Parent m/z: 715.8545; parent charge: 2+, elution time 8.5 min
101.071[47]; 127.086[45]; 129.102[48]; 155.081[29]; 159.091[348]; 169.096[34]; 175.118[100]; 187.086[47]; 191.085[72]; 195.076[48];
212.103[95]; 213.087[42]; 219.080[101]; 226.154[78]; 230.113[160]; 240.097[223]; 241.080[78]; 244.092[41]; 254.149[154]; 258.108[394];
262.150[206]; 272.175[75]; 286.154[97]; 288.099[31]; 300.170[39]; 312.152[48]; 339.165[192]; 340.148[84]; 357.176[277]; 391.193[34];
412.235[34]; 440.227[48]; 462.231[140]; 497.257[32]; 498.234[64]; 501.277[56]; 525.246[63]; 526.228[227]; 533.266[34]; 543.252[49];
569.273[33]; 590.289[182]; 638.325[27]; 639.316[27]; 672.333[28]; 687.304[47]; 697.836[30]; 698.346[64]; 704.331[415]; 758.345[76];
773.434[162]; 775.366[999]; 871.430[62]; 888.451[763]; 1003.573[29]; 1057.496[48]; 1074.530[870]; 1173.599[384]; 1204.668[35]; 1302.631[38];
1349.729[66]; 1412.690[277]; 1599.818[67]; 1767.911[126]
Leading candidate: QEVWLANGAAESR (0.99)
PTMs: none | Elemental formula: C61H95N19O21 | Calculated monoisotopic mass: 1429.6950 Da | Mass error: -0.4 ppm | Matched intensity: 77% | Observed mass: 1429.694 Da
Peak labels: 775.366 = y8, 1074.530 = y10, 888.451 = y9, 704.331 = y7, 258.108 = b2, 1173.599 = y11, 159.091 = imm W, 357.176 = b3, 526.228 = b4-NH3, 240.097 = b2-H2O, 262.150 = y2, 339.165 = b3-H2O, 590.289 = y6, 230.113 = a2, 462.231 = y4, 175.118 = y1, 286.154 = int. VW, 340.148 = b3-NH3, 241.080 = b2-NH3, 758.345 = y8-NH3, 272.175 = int. WL-CO, 525.246 = b4-H2O, 871.430 = y9-NH3, 543.252 = b4, 1057.496 = y10-NH3, 101.071 = a1, 687.304 = y7-NH3, 300.170 = int. WL, 1302.631 = y12, 533.266 = y5, 391.193 = y3, 639.316 = b5-NH3, 638.325 = b5-H2O

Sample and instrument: The peptides come from proteins digested with trypsin. Recorded on Orbitrap Fusion Lumos.